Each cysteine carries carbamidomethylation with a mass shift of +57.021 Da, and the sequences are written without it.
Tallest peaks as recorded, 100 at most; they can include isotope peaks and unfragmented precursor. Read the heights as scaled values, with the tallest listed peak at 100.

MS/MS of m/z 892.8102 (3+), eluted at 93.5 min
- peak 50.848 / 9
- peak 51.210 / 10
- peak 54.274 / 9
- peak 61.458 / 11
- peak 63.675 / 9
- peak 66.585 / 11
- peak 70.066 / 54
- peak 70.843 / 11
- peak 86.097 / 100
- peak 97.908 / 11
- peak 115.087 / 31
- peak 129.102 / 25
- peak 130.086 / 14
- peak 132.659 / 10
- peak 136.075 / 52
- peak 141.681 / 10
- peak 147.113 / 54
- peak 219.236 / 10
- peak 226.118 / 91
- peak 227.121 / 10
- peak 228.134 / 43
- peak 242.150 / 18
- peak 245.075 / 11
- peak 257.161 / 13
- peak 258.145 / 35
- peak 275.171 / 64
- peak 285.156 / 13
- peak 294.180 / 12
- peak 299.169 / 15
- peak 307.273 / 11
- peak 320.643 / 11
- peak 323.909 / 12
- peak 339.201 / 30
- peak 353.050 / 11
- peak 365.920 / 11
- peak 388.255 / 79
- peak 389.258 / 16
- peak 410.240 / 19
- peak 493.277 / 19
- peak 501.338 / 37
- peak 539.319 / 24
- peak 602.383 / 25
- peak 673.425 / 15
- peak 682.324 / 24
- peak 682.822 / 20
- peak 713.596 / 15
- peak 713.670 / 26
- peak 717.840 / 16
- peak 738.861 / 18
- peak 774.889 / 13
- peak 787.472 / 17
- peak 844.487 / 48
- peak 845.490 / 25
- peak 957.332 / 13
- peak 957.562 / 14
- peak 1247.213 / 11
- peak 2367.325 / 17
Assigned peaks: P immonium at 70.066 | L/I immonium at 86.097 | y1-18 at 129.102 | y1-17 at 130.086 | y1 at 147.113 | int PQ at 226.118 | int PQ isotope at 227.121 | b2 at 228.134 | int QL at 242.150 | y2-18 at 257.161 | y2-17 at 258.145 | y2 at 275.171 | int LGN at 285.156 | b3 at 299.169 | int PQL at 339.201 | y3 at 388.255 | y3 isotope at 389.258 | int PQLA at 410.240 | y4 at 501.338 | y5 at 602.383 | y6 at 673.425 | b13^2 at 682.324 | b13^2 isotope at 682.822 | b14^2 at 738.861 | y7 at 787.472 | y8 at 844.487 | y8 isotope at 845.490 | y9 at 957.562
Candidate: INASGPHTSLCPQLATALGNATIIQK - 0.99
Formula: C115H194N34O37S
Source protein: ATP-dependent (S)-NAD(P)H-hydrate dehydratase (CNAG_05097, J9VIT7)
Location: 183-208
Organism: Cryptococcus neoformans
Observed mass: 2675.409 Da

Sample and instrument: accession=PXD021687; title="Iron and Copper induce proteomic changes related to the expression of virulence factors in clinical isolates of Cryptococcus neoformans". organism=Cryptococcus neoformans VNI. Recorded for this sample: strain: clinical isolate 2807 (VNI); material: cytoplasmic protein extract of yeast cells; medium: minimal medium. Digestion: trypsin. Analysis was carried out on Q Exactive HF.